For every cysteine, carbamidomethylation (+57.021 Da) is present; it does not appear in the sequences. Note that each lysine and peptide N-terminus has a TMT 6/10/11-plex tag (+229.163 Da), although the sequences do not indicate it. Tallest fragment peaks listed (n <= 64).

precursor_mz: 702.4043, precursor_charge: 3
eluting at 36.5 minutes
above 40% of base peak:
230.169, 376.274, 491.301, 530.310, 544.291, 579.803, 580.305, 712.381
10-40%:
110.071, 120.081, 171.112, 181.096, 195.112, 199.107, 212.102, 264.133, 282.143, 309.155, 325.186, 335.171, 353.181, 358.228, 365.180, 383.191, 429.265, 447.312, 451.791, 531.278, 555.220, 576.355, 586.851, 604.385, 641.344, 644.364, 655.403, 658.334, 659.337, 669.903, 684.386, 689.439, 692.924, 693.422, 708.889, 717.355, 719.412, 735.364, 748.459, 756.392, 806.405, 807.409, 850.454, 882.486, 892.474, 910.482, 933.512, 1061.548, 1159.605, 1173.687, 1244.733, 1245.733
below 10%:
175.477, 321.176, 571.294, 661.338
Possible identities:
- LLLHSHEIDELEAK (confidence 0.99)
Elemental formula: C89[13C]8H159N21[15N]2O28; Monoisotopic mass: 2104.1934 Da; Mass error: -1.1 ppm; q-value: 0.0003; Observed mass: 2104.191 Da
Annotated peaks:
580.305: y8-NH3++ 13C
376.274: y1+
579.803: y8-NH3++
230.169: tag ion
530.310: b7++
644.364: b9++
576.355: y3+
110.071: H immonium
708.889: b10++
447.312: y2+
933.512: y6+
586.851: b8++
689.439: y4+
Another precursor seems to contribute: QADPAPTPPSTPPSAPPNMDLDK, 4+, precursor 701.37. Ions: b2+ 429.265, y2+ 491.301, b3+ 544.291, y3+ 604.385, b4+ 641.344, b5+ 712.381, y4+ 719.412, y5+ 850.454, b7+ 910.482, y7+ 1061.548

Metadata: The sample derives from Oceanidesulfovibrio marinus. The sample: run type: fraction series; strain: CS1; material: cells. The protease here was trypsin. The mass spectrometer used was Q Exactive Plus, with HCD as the fragmentation method.